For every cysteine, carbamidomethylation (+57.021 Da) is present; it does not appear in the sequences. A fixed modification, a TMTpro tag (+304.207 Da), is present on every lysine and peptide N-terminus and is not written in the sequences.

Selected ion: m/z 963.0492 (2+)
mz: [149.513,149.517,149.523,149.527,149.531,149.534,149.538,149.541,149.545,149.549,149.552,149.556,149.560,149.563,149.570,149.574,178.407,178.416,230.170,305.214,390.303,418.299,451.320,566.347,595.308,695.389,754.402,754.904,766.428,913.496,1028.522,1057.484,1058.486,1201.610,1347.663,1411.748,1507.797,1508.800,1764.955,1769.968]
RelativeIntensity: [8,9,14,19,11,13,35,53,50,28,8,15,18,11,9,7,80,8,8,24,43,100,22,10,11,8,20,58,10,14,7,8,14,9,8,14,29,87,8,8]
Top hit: LPPLTADFAEDK
Confidence: 99%
PTMs: only the fixed ones
Formula: C76[13C]14H143N15[15N]4O26
Theoretical neutral mass: 1924.0803 Da
Share of listed intensity explained: 33%
Cleavages seen: 7 of 11
Measured neutral mass: 1924.084 Da
Termini: one end was not made by the enzyme
Labelled peaks: 305.214 is cleaved tag; 390.303 is a1+; 418.299 is b1+; 451.320 is y1+; 566.347 is y2+; 595.308 is int(PPLTAD); 695.389 is y3+; 754.402 is y11++; 766.428 is y4+; 913.496 is y5+; 1028.522 is y6+; 1507.797 is y11+

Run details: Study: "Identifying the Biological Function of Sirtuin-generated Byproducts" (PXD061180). The origin of the sample is Homo sapiens. Recorded for this sample: strain: HCT116; material: cell lysate; extract: soluble fraction after 48-58 °C heat gradient; multiplexed treatments: water control, O-acetyl-ADP-ribose, ADP-ribose, nicotinamide, NAD, AMP (1 mM each). Proteolysis was carried out with trypsin. Tandem mass spectra were obtained on Orbitrap Fusion Lumos by means of HCD fragmentation.